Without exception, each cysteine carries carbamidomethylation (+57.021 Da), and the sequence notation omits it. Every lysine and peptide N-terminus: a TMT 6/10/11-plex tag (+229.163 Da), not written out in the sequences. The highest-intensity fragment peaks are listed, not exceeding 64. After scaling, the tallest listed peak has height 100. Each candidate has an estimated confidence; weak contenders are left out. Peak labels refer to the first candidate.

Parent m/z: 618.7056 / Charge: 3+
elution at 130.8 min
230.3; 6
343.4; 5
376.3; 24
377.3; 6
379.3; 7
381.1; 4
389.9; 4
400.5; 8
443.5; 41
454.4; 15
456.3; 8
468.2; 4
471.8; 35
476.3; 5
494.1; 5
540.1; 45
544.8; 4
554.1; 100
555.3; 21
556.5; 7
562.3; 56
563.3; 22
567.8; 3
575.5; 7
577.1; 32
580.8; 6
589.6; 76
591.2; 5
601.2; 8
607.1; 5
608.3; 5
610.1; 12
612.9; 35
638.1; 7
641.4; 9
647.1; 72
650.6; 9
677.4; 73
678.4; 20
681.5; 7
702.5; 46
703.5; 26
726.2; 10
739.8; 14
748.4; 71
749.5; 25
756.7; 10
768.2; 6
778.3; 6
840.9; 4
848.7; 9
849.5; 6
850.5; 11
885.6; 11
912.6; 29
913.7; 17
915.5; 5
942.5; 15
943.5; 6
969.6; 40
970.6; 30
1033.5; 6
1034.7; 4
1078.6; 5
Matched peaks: y(1) (376.3); y(1) isotope (377.3); y(5)^2 (443.5); b(2) (456.3); y(6)^2 (471.8); b(7)-18^2 (476.3); b(8)-18^2 (544.8); b(8)^2 (554.1); b(3) (555.3); b(3) isotope (556.5); y(2) (562.3); y(2) isotope (563.3); y(8)-18^2 (567.8); y(8)^2 (577.1); b(9)^2 (589.6); precursor-18^3 (612.9); y(9)-18^2 (641.4); b(10)^2 (647.1); y(9)^2 (650.6); y(3) (677.4); y(3) isotope (678.4); b(4) (702.5); b(4) isotope (703.5); b(11)^2 (739.8); y(4) (748.4); y(4) isotope (749.5); y(11)^2 (756.7); y(5) (885.6); b(6) (912.6); b(6) isotope (913.7); y(6) (942.5); y(6) isotope (943.5); b(7) (969.6); b(7) isotope (970.6)
Match: LLVFPIGHADWK, probability 99%
Calculated monoisotopic mass: 1853.0969 Da
Intensity explained: 81%
Bonds covered: 10 of 11
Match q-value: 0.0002
Residues whose order the peaks leave open: P5-I6

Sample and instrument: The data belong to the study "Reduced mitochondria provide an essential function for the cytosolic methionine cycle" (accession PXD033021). Sample from Paratrimastix pyriformis. Proteolysis: trypsin. MS2 spectra: CID, acquired on Orbitrap Fusion. Fragments were measured at unit resolution, so match them within 0.5 m/z.